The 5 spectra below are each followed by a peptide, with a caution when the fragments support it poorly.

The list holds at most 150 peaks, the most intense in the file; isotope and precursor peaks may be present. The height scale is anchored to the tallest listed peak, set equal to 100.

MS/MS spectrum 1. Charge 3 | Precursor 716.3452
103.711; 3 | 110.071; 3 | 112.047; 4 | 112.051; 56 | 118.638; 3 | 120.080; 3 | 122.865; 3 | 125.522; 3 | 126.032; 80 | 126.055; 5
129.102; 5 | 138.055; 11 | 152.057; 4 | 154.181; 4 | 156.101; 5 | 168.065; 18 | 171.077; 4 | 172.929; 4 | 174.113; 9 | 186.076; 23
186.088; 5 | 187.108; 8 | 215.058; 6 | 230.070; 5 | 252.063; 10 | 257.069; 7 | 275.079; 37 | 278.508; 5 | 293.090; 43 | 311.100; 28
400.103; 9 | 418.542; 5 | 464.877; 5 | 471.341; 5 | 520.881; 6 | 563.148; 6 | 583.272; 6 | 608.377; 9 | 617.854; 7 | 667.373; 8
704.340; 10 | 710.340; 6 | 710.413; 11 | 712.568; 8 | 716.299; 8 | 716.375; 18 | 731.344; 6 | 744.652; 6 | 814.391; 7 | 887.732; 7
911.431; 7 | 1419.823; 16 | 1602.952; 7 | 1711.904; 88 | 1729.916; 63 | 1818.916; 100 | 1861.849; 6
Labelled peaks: -
Hits: no reliable match

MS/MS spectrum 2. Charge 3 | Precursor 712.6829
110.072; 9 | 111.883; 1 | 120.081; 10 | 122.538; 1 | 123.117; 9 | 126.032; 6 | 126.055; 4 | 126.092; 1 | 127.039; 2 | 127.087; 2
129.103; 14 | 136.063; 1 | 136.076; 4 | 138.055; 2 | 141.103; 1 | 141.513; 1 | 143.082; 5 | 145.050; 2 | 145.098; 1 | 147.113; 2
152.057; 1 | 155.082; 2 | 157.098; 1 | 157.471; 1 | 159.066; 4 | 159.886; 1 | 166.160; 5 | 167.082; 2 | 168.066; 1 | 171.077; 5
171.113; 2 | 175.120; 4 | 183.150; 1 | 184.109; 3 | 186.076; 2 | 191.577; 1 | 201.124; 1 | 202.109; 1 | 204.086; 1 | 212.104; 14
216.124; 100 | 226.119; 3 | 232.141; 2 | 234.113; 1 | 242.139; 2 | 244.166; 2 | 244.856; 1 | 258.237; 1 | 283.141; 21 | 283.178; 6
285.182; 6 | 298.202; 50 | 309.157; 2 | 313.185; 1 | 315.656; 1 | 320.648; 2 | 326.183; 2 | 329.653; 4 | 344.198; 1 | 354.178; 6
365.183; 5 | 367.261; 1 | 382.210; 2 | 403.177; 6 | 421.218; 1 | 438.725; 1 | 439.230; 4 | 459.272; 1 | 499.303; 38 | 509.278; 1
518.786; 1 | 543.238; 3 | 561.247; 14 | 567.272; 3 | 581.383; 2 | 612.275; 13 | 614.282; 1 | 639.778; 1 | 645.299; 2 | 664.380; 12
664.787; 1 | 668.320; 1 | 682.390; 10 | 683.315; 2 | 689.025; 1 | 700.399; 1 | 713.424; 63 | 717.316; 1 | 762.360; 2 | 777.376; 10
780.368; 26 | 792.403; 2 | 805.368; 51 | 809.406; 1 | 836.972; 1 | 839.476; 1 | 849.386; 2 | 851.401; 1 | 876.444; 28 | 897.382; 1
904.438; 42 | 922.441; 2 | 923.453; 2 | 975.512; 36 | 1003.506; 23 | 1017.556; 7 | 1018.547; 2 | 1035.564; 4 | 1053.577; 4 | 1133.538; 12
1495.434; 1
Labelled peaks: -
Hits: unknown

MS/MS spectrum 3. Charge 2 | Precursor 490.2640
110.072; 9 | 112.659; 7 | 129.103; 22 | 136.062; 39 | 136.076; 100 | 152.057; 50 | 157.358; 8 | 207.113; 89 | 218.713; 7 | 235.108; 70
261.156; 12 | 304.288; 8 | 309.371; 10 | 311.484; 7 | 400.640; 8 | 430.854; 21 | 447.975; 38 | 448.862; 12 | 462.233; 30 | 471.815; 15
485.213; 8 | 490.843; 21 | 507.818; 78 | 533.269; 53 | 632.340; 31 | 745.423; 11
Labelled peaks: 261.156 y2, 462.233 y4, 533.269 y5, 632.340 y6, 745.423 y7, 235.108 b2, 129.103 y1-H2O, 207.113 a2, 136.076 immonium Y
Hits:
* YAIVASNNK | 95%

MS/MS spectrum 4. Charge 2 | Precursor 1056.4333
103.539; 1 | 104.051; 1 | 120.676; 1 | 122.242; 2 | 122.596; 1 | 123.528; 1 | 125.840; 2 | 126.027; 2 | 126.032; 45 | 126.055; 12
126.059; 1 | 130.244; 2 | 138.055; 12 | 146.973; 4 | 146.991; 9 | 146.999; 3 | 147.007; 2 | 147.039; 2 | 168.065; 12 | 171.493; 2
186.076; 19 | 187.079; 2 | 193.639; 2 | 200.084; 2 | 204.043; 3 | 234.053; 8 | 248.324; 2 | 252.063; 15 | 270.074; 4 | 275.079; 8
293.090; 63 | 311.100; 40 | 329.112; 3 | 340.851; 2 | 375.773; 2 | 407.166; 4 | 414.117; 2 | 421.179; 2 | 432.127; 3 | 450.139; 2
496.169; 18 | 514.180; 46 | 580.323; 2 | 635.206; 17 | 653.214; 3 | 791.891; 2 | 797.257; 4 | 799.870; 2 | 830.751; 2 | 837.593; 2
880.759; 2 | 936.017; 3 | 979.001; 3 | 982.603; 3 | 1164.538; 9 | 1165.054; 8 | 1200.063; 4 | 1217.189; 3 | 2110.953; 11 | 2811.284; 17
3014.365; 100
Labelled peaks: -
Hits: no peptide assigned

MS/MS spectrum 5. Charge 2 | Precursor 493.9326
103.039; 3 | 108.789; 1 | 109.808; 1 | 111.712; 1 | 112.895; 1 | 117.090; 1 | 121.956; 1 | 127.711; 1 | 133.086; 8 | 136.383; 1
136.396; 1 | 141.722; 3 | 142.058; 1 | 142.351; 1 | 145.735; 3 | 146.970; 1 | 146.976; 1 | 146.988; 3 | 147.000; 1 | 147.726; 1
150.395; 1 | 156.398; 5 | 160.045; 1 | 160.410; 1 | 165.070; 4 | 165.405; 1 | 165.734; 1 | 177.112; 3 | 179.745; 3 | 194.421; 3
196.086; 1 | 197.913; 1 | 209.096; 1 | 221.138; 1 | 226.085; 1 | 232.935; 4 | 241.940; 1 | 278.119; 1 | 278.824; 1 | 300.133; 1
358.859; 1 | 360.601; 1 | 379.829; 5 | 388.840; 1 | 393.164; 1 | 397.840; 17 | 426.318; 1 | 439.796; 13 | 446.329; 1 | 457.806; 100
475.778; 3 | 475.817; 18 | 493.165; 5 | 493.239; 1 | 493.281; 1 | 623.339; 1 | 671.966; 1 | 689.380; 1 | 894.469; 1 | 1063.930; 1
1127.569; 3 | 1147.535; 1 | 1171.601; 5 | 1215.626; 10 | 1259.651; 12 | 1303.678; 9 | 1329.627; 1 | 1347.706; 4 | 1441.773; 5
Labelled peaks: -
Hits: no confident match

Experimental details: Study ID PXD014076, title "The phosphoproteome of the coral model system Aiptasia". Source organism: Exaiptasia diaphana. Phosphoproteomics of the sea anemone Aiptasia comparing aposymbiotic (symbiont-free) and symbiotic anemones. The proteins underwent trypsin digestion. Note that fragments of known charge are reported as if singly charged.